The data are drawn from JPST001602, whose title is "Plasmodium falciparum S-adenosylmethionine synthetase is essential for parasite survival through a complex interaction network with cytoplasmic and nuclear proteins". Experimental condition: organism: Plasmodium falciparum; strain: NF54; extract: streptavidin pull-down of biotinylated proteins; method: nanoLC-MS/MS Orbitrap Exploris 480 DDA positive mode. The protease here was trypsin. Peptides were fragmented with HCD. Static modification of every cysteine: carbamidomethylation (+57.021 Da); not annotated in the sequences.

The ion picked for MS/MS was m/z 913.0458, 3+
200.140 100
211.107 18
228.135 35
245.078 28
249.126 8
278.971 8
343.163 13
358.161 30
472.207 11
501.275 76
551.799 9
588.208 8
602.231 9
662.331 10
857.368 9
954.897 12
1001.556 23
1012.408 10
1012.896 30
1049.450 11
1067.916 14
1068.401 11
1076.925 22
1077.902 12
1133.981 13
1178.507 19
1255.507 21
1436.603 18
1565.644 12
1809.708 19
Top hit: NLDEIEDVDEEEEEEEEKEEEK (99%)
Mods: none
Molecular formula: C110H169N25O56
Precursor mass error: +0.4 ppm
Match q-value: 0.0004
Neutral mass: 2736.116 Da
Stretches of unproven order: N1-L2, D9-E10, K18-K22
Peak labels: 662.331 = y5, 1049.450 = y8, 1178.507 = y9, 1436.603 = y11, 1565.644 = y12, 1809.708 = y14, 954.897 = y15^2, 1012.408 = y16^2, 1076.925 = y17^2, 1255.507 = y20^2, 228.135 = b2, 343.163 = b3, 472.207 = b4, 1067.916 = y17-H2O^2, 1068.401 = y17-NH3^2, 211.107 = b2-NH3, 200.140 = a2, 245.078 = int DE, 358.161 = int LDE